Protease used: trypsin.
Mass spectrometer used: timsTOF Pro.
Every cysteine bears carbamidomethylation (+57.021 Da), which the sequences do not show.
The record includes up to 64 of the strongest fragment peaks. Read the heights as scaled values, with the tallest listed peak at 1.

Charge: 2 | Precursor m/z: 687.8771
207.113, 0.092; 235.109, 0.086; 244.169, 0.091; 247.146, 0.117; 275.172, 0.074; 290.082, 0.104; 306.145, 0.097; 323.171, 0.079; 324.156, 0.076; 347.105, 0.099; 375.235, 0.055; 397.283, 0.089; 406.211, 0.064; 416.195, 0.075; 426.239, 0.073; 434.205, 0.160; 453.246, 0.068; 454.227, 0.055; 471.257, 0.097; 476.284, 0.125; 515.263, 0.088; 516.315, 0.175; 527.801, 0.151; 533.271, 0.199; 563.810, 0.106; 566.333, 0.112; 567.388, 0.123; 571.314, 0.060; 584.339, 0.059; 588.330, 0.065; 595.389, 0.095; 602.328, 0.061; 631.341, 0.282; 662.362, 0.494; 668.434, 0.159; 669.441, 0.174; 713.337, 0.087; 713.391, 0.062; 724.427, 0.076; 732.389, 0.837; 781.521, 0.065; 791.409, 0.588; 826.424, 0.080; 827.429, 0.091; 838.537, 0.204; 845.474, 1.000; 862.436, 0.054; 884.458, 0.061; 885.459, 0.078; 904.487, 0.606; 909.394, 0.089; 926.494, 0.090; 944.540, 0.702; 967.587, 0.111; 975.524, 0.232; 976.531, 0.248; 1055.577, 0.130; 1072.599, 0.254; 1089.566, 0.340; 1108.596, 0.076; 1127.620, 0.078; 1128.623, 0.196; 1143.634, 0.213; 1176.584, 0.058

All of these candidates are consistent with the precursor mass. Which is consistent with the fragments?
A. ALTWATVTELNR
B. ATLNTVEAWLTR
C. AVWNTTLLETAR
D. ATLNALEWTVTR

D, peptide ATLNALEWTVTR. b and y ions matched to peaks: 1 for A, 2 for B, 0 for C and 10 for D.

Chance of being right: 99%
Annotation:
375.235 y_3
453.246 b_5-H2O
454.227 b_5-NH3
471.257 b_5
476.284 y_4
566.333 b_6-H2O
584.339 b_6
662.362 y_5
713.391 b_7
791.409 y_6
904.487 y_7
975.524 y_8
976.531 y_8 isotope
1089.566 y_9